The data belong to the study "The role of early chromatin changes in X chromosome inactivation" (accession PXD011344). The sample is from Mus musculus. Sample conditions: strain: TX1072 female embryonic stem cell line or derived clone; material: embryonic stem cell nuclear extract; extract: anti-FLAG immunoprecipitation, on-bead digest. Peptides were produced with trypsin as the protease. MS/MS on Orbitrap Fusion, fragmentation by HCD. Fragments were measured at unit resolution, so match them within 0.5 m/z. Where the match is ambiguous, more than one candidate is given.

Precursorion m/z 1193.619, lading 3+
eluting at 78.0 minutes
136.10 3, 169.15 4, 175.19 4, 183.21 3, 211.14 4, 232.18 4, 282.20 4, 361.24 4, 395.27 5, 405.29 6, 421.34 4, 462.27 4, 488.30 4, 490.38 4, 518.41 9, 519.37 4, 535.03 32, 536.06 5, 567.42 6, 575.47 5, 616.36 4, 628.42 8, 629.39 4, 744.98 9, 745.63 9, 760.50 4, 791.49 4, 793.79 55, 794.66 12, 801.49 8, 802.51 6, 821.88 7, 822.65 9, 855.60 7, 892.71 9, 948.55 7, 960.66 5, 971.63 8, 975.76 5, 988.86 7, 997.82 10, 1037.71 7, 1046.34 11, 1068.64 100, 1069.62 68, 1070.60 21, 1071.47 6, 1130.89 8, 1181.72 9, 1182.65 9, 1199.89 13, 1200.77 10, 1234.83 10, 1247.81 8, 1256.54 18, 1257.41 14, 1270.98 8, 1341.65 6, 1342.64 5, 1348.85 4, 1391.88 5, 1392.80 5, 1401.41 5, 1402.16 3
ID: APLLGDGPRAPFNQEGQSTGPPPLIPGLGQQGAQGR
Estimated confidence: 0.90
Other candidates: none
Theoretical neutral mass: 3577.8390 Da; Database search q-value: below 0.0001; Protein: pre-mRNA 3' end processing protein WDR33 (Wdr33, Q8K4P0); Protein's organism: Mus musculus; Precursor neutral mass: 3577.835 Da; Residues the ladder does not order: A1-P2, G5-D6, G7-A10, P11-G20, P23-L24, G27-L28, G29-Q30, G32-Q34
Matched peaks:
169.15: b2
175.19: y1
232.18: y2
282.20: b3
395.27: b4
488.30: y5
535.03: y11++
567.42: b6
616.36: y6
744.98: y15++
793.79: y16++
801.49: y8
948.55: b10
971.63: y10
997.82: b20++
1046.34: b21++
1068.64: y11
1069.62: y11 isotope
1181.72: y12
1199.89: b24++
1256.54: b25++
1391.88: y14
1392.80: y14 isotope